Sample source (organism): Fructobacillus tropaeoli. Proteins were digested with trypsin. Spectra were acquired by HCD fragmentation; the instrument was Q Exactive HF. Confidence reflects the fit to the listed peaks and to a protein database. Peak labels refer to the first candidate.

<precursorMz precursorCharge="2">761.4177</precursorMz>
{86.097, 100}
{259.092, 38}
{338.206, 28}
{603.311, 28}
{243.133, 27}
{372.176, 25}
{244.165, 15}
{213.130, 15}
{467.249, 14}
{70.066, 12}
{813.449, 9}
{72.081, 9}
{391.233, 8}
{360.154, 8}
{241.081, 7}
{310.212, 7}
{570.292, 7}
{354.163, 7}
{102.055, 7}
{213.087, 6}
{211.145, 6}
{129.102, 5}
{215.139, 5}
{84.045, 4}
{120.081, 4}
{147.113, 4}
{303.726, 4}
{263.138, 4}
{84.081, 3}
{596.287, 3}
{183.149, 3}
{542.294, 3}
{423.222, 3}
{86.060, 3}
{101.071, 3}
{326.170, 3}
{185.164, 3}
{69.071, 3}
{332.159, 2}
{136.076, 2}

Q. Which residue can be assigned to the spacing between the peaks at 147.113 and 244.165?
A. The two peaks differ by 97.052; this matches proline (P), residue mass 97.053.

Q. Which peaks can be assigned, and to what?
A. 147.113 is y1 | 244.165 is y2 | 391.233 is y3 | 603.311 is y5 | 813.449 is y7 | 338.206 is b3 | 467.249 is b4 | 596.287 is b5 | 129.102 is y1-H2O | 84.045 is a1 | 310.212 is a3 | 183.149 is internal-LP-CO | 211.145 is internal-LP | 213.087 is internal-PD | 215.139 is internal-IE-CO | 241.081 is internal-EE-H2O | 243.133 is internal-IE | 259.092 is internal-EE | 326.170 is internal-LPD | 354.163 is internal-IEE-H2O | 360.154 is internal-PDF | 372.176 is internal-IEE | 423.222 is internal-PLPD | 570.292 is internal-PLPDF | 70.066 is immonium P | 84.081 is immonium K-NH3 | 86.097 is immonium L/I | 101.071 is immonium Q | 102.055 is immonium E | 120.081 is immonium F

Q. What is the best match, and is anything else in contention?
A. (pyro)-QIIEELPLPDFPK - confident

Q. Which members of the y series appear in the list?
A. y1, y2, y3, y5 and y7.